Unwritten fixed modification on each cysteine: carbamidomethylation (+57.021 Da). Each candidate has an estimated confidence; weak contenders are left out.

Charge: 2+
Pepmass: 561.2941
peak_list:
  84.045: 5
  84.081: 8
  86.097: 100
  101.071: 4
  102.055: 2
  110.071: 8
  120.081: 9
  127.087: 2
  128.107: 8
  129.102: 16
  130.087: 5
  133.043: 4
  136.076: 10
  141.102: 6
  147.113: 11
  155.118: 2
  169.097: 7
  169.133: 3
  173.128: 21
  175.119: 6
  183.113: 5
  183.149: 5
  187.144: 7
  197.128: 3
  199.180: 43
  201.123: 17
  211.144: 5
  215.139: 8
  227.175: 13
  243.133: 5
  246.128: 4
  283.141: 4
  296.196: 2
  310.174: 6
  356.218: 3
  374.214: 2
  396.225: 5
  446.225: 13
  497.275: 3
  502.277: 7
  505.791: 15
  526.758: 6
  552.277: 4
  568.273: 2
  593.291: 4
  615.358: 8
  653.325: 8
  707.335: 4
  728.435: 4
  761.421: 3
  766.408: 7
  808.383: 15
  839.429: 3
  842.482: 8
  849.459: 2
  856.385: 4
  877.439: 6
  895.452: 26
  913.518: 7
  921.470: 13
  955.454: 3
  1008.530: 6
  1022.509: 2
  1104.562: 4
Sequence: VTITNFPSDK (99%)
Calculated mass: 1120.5764 Da; Backbone bonds with an ion: 7 of 9; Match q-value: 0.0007; Residues the ladder does not order: P7-D9
Annotation: 84.081 -> K-NH3 immonium, 86.097 -> L/I immonium, 120.081 -> F immonium, 129.102 -> y1-H2O, 130.087 -> y1-NH3, 147.113 -> y1, 173.128 -> a2, 183.113 -> b2-H2O, 201.123 -> b2, 296.196 -> b3-H2O, 446.225 -> y4, 593.291 -> y5, 707.335 -> y6, 808.383 -> y7, 921.470 -> y8, 1022.509 -> y9

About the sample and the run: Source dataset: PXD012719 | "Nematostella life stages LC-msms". Organism: Nematostella vectensis. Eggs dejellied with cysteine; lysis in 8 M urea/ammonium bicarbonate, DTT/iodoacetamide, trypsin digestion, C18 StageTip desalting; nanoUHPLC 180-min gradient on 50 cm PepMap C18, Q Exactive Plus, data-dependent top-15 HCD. The proteins were cleaved with trypsin. These are deconvoluted peaks, so an ion of higher charge, the precursor included, can appear at its 1+ m/z.